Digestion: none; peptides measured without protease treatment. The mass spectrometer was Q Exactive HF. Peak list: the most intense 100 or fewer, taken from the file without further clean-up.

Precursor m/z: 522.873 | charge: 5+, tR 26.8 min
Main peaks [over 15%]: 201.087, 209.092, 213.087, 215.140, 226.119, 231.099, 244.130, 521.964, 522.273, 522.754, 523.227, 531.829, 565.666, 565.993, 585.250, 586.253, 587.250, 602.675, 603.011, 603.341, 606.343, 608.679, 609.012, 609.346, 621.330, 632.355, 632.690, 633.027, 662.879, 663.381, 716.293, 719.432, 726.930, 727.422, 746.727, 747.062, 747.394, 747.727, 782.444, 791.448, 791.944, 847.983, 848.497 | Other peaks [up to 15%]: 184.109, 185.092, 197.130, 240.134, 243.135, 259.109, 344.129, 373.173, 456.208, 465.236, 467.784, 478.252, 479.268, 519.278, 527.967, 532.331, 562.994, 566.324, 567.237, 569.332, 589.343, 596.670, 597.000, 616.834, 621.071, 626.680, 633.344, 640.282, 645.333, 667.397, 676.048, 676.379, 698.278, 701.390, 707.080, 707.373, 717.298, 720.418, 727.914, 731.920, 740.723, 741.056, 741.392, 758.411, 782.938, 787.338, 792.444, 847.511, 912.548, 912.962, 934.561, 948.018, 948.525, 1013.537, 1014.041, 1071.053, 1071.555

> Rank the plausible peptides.
[Acetyl]-SDKPDMAEIEKFDKSKLKKTET [0.98]

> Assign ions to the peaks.
185.092: int(PD-CO) | 201.087: int(AE) | 213.087: int(PD) | 215.140: int(EI-CO) | 231.099: y2-H2O | 243.135: int(EI) | 244.130: int(DK) | 344.129: int(PDM) | 373.173: b3 | 456.208: int(DKPD) | 467.784: y8++ | 478.252: y4 | 519.278: prec-H2O^5 | 527.967: y13+++ | 531.829: y9++ | 532.331: y9++ isotope | 565.666: y14+++ | 567.237: b5-H2O | 585.250: b5 | 586.253: b5 isotope | 589.343: y10++ | 606.343: y5 | 608.679: y15+++ | 609.012: y15+++ isotope | 609.346: y15+++ 2nd isotope | 632.355: y16+++ | 632.690: y16+++ isotope | 633.027: y16+++ 2nd isotope | 662.879: y11++ | 663.381: y11++ isotope | 676.048: y17+++ | 676.379: y17+++ isotope | 698.278: b6-H2O | 716.293: b6 | 717.298: b6 isotope | 719.432: y6 | 726.930: y12++ | 746.727: y19+++ | 747.062: y19+++ isotope | 747.394: y19+++ 2nd isotope | 747.727: y19+++ 3rd isotope | 782.444: y13-H2O++ | 787.338: b7 | 791.448: y13++ | 791.944: y13++ isotope | 792.444: y13++ 2nd isotope | 847.511: y7 | 847.983: y14++ | 934.561: y8 | 948.018: y16++ | 948.525: y16++ isotope | 1013.537: y17++ | 1014.041: y17++ isotope | 1071.053: y18++ | 1071.555: y18++ isotope